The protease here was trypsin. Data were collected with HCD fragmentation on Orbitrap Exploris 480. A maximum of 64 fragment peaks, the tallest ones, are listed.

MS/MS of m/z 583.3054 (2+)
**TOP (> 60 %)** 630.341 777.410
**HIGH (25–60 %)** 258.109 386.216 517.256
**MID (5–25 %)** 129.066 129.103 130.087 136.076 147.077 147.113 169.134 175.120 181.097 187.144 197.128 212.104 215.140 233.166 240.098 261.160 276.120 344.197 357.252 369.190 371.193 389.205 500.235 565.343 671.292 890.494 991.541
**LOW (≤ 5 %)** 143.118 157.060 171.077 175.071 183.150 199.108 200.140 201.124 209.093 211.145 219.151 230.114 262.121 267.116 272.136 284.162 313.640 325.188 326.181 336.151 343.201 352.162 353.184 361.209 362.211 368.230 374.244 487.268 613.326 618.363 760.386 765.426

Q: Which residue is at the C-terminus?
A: Arginine (R)

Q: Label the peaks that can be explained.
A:
m/z 175.120: y1 +R
m/z 386.216: y3 +PN
m/z 517.256: y4 +M
m/z 630.341: y5 +L
m/z 777.410: y6 +F
m/z 890.494: y7 +L
m/z 991.541: y8 +T
m/z 175.071: b2 +SS
m/z 276.120: b3 +T
m/z 389.205: b4 +L
m/z 272.136: y2-NH3
m/z 369.190: y3-NH3
m/z 760.386: y6-NH3
m/z 487.268: y8-H2O 2+
m/z 157.060: b2-H2O
m/z 258.109: b3-H2O
m/z 371.193: b4-H2O
m/z 147.077: a2
m/z 361.209: a4
m/z 187.144: int. TL-CO
m/z 197.128: int. TL-H2O
m/z 212.104: int. PN
m/z 215.140: int. TL
m/z 233.166: int. LF-CO
m/z 261.160: int. LF
m/z 344.197: int. TLF-H2O
m/z 362.211: int. TLF
m/z 374.244: int. LFL

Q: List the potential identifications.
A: SSTLFLMPNR
Chance of being right: 0.99

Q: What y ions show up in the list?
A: y1, y3, y4, y5, y6, y7 and y8.

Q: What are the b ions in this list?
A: b2, b3 and b4.

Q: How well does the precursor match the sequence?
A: m/z calculated: 583.3053. Resulting error: +0.1 ppm.